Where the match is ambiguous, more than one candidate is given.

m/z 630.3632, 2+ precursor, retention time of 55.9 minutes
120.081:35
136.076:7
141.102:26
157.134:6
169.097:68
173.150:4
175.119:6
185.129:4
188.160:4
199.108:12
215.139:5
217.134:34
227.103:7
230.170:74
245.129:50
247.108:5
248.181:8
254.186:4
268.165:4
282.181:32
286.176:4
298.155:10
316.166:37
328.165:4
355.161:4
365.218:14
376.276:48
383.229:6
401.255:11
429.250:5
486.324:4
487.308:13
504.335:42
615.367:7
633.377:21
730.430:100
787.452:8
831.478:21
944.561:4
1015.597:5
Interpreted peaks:
y1 +K(+229.16)	376.276
y2 +Q	504.335
y3 +E	633.377
y4 +P	730.430
y5 +T	831.478
y6 +L	944.561
y7 +A	1015.597
b2 +FP	245.129
b3 +A	316.166
b4 +L	429.250
y2-H2O	486.324
y2-NH3	487.308
y3-H2O	615.367
b3-H2O	298.155
a2	217.134
a4	401.255
internal PA-CO	141.102
internal AL-CO	157.134
internal PA	169.097
internal AL	185.129
internal TP	199.108
internal LT	215.139
internal PE	227.103
internal ALT-H2O	268.165
internal PAL	282.181
internal ALT	286.176
internal PEQ	355.161
internal PALT	383.229
immonium F	120.081
tag ion	230.170
Proposed sequence: FPALTPEQK(+229.16)
Estimated probability: 0.99
Modified residues: a TMT 6/10/11-plex tag on K9
Elemental formula: C56[13C]4H95N12[15N]O16
Monoisotopic mass: 1258.7124 Da
Mass error: -0.5 ppm
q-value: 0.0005
From protein: Fructose-bisphosphate aldolase B (Aldob, Q91Y97)
Location: 5-13
Protein's organism: Mus musculus

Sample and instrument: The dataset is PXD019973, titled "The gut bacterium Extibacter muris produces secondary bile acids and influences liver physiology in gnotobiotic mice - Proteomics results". Sample species: Mus musculus. Recorded for this sample: material: liver. The digesting enzyme was trypsin. Spectrometer: Q Exactive HF.